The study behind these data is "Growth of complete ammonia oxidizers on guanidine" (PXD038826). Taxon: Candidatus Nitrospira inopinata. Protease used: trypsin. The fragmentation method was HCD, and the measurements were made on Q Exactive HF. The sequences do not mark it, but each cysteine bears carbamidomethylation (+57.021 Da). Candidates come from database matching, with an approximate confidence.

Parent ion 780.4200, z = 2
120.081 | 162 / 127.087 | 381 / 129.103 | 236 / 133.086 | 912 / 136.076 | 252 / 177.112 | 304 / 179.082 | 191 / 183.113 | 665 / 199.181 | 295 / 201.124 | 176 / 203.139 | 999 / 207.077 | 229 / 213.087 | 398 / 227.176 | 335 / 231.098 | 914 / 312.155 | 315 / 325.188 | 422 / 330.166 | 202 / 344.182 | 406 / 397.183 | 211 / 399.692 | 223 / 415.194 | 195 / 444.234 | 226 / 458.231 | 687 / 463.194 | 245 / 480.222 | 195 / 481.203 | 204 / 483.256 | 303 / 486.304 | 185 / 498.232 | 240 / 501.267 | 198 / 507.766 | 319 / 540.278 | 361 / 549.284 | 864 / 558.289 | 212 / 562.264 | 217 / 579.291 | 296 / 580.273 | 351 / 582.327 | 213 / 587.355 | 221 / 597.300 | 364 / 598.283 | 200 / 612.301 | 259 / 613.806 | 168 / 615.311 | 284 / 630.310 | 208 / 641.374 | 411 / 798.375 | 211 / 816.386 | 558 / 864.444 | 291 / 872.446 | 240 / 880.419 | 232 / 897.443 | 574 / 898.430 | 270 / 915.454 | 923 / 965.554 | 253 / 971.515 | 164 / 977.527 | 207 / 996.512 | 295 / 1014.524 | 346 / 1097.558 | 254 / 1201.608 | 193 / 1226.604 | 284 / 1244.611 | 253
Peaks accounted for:
- 203.139: y2 +LA
- 415.194: b4
- 615.311: b6 +TV
- 816.386: b9 +GSG
- 915.454: b10 +V
- 458.231: b10^2
- 1014.524: b11 +V
- 507.766: b11^2
- 558.289: b12^2 +T
- 1244.611: b13 +E
- 397.183: b4-H2O
- 498.232: b5-H2O
- 597.300: b6-H2O
- 598.283: b6-NH3
- 798.375: b9-H2O
- 399.692: b9-H2O^2
- 897.443: b10-H2O
- 898.430: b10-NH3
- 996.512: b11-H2O
- 1097.558: b12-H2O
- 549.284: b12-H2O^2
- 1226.604: b13-H2O
- 613.806: b13-H2O^2
- 183.113: int TV-H2O
- 199.181: int IL-CO
- 201.124: int TV
- 213.087: int TE-H2O
- 227.176: int IL
- 231.098: int TE
- 312.155: int VTE-H2O
- 330.166: int VTE
- 344.182: int TEI
Sequence: EGGK[Carbamyl]TVGSGVVTEILA, 0.80; alternatively [Carbamyl]-EGGKTVGSGVVTEILA, 0.05
Positional isomers that this scan does not fully resolve.